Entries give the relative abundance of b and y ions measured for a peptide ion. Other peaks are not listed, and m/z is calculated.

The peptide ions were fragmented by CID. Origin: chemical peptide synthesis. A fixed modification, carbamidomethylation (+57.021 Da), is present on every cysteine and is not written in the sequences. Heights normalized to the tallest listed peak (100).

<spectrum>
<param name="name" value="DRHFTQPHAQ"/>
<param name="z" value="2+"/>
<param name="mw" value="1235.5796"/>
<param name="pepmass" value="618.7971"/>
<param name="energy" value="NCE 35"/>
<masses>218.114 272.135 341.169 355.172 393.188 409.194 414.704 441.714 452.225 483.233 510.244 545.763 556.263 561.284 580.284 657.310 681.331 785.369 828.400 882.422 965.459 1019.481 1090.518</masses>
<heights>4 5 2 10 3 4 1 4 62 4 90 67 14 73 12 10 9 100 5 5 11 9 6</heights>
<ion>"y2" "b2" "y6^2+" "y3" "b6^2+" "b3" "y7^2+" "b7^2+" "y4" "y8^2+" "b8^2+" "b9^2+" "b4" "y9^2+" "y5" "b5" "y6" "b6" "y7" "b7" "y8" "b8" "b9"</ion>
</spectrum>

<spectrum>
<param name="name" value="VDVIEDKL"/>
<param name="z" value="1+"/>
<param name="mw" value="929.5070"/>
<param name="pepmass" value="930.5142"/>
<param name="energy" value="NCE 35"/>
<masses>314.171 375.224 427.255 504.266 556.298 617.350 671.325 716.419 799.420 831.446</masses>
<heights>10 15 19 16 28 17 52 100 87 6</heights>
<ion>"b3" "y3" "b4" "y4" "b5" "y5" "b6" "y6" "b7" "y7"</ion>
</spectrum>

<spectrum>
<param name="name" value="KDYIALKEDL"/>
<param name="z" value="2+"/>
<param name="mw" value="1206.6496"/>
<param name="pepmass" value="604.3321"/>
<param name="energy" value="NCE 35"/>
<masses>244.129 247.129 352.703 376.171 401.239 407.193 416.750 481.271 482.771 504.266 520.277 538.785 591.314 617.350 688.388 704.398 801.472 832.493 961.535 964.535 1076.562 1079.562</masses>
<heights>20 7 2 6 1 12 1 22 5 63 26 100 18 31 81 70 30 33 13 53 4 65</heights>
<ion>"b2" "y2" "b6^2+" "y3" "y7^2+" "b3" "b7^2+" "b8^2+" "y8^2+" "y4" "b4" "b9^2+" "b5" "y5" "y6" "b6" "y7" "b7" "b8" "y8" "b9" "y9"</ion>
</spectrum>

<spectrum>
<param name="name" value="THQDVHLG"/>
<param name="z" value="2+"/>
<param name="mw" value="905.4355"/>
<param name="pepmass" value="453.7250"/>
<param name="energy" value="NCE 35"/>
<masses>189.123 239.114 326.182 359.667 367.172 403.201 416.209 425.251 482.199 540.278 581.268 668.336 718.327</masses>
<heights>14 74 11 100 10 33 96 63 61 17 17 74 31</heights>
<ion>"y2" "b2" "y3" "b6^2+" "b3" "y7^2+" "b7^2+" "y4" "b4" "y5" "b5" "y6" "b6"</ion>
</spectrum>